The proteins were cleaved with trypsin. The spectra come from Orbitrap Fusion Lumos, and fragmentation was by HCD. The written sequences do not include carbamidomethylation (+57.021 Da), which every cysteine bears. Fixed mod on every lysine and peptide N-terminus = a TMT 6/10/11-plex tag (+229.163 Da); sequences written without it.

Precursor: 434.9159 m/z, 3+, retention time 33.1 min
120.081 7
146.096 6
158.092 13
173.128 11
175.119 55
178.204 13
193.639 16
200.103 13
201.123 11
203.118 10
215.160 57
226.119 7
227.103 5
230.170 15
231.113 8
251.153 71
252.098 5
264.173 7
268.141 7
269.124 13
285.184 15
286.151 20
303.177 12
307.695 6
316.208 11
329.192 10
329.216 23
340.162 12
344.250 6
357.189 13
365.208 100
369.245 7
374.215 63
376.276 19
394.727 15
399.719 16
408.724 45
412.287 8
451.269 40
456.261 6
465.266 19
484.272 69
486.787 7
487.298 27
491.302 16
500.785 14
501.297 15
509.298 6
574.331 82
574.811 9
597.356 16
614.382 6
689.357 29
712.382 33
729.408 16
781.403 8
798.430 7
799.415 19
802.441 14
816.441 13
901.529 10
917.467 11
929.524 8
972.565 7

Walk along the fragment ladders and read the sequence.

A precursor at m/z 434.9159 with charge 3+ means a neutral mass of 1301.726 Da.

y ladder, read from the C-terminal end, beginning with water plus a proton (19.018):
y1 175.119: +156.101 = R
y2 303.177: +128.058 = Q
y3 374.215: +71.038 = A
y4 487.298: +113.083 = L/I
y5 574.331: +87.033 = S
y6 689.357: +115.026 = D
y7 802.441: +113.084 = L/I
y8 917.467: +115.026 = D
The gap from the last y ion to the whole peptide (MH+) is 385.27, which corresponds to R with the terminal +229.16

b ladder, read from the N-terminal end, beginning with a proton (1.007):
b2 501.297: +500.290 = maybe D + R, after taking off the terminal +229.16; order not shown
b3 614.382: +113.085 = L/I
b4 729.408: +115.026 = D
b5 816.441: +87.033 = S
b6 929.524: +113.083 = L/I
Step from the final b ion to the whole peptide (MH+ - H2O): 355.20 = an unresolved gap

The peptide RDIDSLAQR is the match, with a theoretical mass of 1301.725 Da. Note that the steps do not separate L from I.

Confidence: 0.99
Fragment annotation:
365.208,b4^2+
574.331,y5
251.153,b2^2+
484.272,b2-NH3
374.215,y3
175.119,y1
408.724,b5^2+
712.382,b4-NH3
689.357,y6
487.298,y4
286.151,y2-NH3
799.415,b5-NH3
465.266,b6^2+
193.639,b1^2+
729.408,b4
597.356,b3-NH3
399.719,b5-H2O^2+
501.297,b2
230.170,tag ion
802.441,y7
500.785,b7^2+
816.441,b5
158.092,y1-NH3
357.189,y3-NH3
200.103,internal AQ
303.177,y2
917.467,y8
173.128,internal SL-CO
201.123,internal SL
901.529,a6
929.524,b6
798.430,b5-H2O
614.382,b3
307.695,b3^2+
456.261,b6-H2O^2+